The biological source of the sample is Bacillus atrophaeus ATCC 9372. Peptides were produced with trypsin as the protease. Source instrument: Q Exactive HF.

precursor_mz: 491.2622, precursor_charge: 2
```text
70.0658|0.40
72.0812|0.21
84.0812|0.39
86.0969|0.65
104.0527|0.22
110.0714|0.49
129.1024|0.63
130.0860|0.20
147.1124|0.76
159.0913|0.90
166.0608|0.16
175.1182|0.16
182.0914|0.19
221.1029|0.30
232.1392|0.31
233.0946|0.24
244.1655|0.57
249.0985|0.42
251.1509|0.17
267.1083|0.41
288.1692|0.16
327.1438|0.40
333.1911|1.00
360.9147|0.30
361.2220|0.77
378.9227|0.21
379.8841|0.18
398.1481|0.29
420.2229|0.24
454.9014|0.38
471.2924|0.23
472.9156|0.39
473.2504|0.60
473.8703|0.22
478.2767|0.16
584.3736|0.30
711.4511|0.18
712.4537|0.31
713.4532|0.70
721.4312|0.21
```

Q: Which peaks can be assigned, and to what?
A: 70.0658 (immonium P); 84.0812 (immonium K-NH3); 86.0969 (immonium L/I); 104.0527 (immonium M); 110.0714 (immonium H); 129.1024 (y1-H2O); 130.0860 (y1-NH3); 147.1124 (y1); 233.0946 (a2); 244.1655 (y2); 361.2220 (y6(2+)); 398.1481 (b3); 471.2924 (y4); 478.2767 (internal HLLN); 584.3736 (y5); 721.4312 (y6)

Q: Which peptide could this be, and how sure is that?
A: MEHLLNPK
Reliability: 0.99

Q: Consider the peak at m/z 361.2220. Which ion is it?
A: The ion observed at m/z 361.2220 is y6(2+). It represents the last 6 residues (HLLNPK), charge 2+.

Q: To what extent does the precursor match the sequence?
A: We calculate m/z 491.2629, so the error is -1.5 ppm.

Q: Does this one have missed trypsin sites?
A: No, none.